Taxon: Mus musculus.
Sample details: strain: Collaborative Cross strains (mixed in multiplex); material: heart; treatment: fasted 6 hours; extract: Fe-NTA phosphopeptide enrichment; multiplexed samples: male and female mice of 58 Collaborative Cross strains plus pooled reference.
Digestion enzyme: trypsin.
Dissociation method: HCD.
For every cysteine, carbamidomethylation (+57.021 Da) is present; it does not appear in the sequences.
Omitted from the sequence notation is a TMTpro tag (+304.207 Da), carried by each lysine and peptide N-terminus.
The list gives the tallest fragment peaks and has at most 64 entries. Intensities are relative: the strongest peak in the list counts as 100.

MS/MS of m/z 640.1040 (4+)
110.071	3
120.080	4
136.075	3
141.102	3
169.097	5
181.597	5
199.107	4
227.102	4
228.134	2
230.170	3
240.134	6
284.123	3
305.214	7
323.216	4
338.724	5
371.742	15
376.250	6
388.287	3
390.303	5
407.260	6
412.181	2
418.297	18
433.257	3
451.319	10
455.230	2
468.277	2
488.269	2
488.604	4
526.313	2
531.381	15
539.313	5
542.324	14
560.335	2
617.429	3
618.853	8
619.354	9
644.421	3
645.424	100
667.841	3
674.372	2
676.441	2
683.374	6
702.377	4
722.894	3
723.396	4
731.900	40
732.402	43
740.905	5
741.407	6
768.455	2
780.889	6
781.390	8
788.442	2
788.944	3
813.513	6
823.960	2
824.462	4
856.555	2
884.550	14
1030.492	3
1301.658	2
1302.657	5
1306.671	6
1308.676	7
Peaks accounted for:
120.08: Imm-F
141.10: int(PA-CO)
169.10: int(PA)
199.11: int(PE-CO)
227.10: int(PE)
228.13: int(LN)
240.13: int(PAA)
284.12: int(PEG)
305.21: cleaved tag
338.72: y3-H3PO4²⁺
390.30: a1
412.18: int(PEGQ)
418.30: b1
451.32: y1
526.31: y6-H3PO4²⁺
531.38: b2
617.43: a3
618.85: y8-H3PO4²⁺
619.35: y8-H3PO4²⁺+i
645.42: b3
667.84: y8²⁺
676.44: y3-H3PO4
683.37: y9-H3PO4²⁺
731.90: y10-H3PO4²⁺
732.40: y10-H3PO4²⁺+i
780.89: y10²⁺
781.39: y10²⁺+i
788.44: y11-H3PO4²⁺
788.94: y11-H3PO4²⁺+i
813.51: b5
823.96: y12-H3PO4²⁺
824.46: y12-H3PO4²⁺+i
856.56: a6
884.55: b6
Proposed sequence: ILNPAAIPEGQFIDS[+79.9663]RK
ID confidence: 0.99
Modified residues: phosphorylation on S15
Explained intensity: 72%
Cleavages seen: 8 of 16
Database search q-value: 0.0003
Observed mass: 2556.387 Da
Residues the ladder does not order: P4-A5, P8-E9, G10-R16